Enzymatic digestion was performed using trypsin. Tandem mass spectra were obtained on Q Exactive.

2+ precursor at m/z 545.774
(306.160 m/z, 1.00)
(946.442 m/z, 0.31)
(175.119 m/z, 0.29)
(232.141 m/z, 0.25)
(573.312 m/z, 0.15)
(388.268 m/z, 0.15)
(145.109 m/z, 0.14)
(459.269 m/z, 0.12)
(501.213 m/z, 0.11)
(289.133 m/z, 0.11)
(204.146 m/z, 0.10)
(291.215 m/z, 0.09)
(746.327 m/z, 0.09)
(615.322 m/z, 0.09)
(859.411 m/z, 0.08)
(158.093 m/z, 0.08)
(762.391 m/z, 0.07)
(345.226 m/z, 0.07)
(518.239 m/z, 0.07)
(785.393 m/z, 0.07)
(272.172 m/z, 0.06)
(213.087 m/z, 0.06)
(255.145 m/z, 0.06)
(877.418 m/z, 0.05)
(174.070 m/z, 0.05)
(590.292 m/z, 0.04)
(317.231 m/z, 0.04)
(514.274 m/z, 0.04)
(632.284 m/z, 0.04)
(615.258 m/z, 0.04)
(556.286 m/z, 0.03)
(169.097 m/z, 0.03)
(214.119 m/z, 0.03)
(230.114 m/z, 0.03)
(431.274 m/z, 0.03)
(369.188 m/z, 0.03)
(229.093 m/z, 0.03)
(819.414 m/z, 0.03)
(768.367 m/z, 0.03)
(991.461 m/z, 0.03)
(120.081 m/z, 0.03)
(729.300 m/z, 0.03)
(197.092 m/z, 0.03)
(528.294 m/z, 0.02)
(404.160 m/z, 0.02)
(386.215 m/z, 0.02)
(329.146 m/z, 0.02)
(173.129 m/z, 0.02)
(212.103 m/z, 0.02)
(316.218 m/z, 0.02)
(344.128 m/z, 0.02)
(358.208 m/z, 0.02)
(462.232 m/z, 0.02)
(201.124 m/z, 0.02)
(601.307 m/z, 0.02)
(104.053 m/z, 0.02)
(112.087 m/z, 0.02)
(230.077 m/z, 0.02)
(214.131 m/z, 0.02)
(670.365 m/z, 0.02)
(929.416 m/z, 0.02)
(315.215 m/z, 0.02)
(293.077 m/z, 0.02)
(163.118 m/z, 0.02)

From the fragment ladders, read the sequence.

The precursor m/z of 545.774 at charge 2+ translates to a neutral mass of 1089.533 Da.

y fragments, read from the C-terminus, starting with one water and one proton (19.018):
y1 175.119: +156.101 = R
y2 306.160: +131.041 = M
y4 518.239: +212.079 = a mass that would fit D + P
y5 632.284: +114.045 = N
y6 746.327: +114.043 = N
y7 859.411: +113.084 = L/I
End of the y ladder to MH+: 231.13 = S with the terminal +144.10

Starting from a proton (1.007), the b series reads from the N-terminus:
b1 232.141: +231.134 = S with the terminal +144.10
b2 345.226: +113.085 = L/I
b3 459.269: +114.043 = N
b4 573.312: +114.043 = N
b5 670.365: +97.053 = P
b6 785.393: +115.028 = D
Step from the final b ion to the whole peptide (MH+ - H2O): 287.14 = a mass that would fit M + R, or T + W

The match is the peptide [+144.1021]-SINNPDMR. Its calculated mass is 1089.536 Da. Telling L from I takes more than these masses.

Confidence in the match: almost certain
Peak annotations:
175.119 y1
306.160 y2
518.239 y4
632.284 y5
746.327 y6
859.411 y7
232.141 b1
345.226 b2
459.269 b3
573.312 b4
670.365 b5
785.393 b6
158.093 y1-NH3
289.133 y2-NH3
404.160 y3-NH3
501.213 y4-NH3
615.258 y5-NH3
729.300 y6-NH3
556.286 b4-NH3
768.367 b6-NH3
204.146 a1
317.231 a2
431.274 a3
212.103 int(NP)
213.087 int(PD)
229.093 int(NN)
344.128 int(PDM)
104.053 immonium M
112.087 immonium R-NH3
145.109 tag ion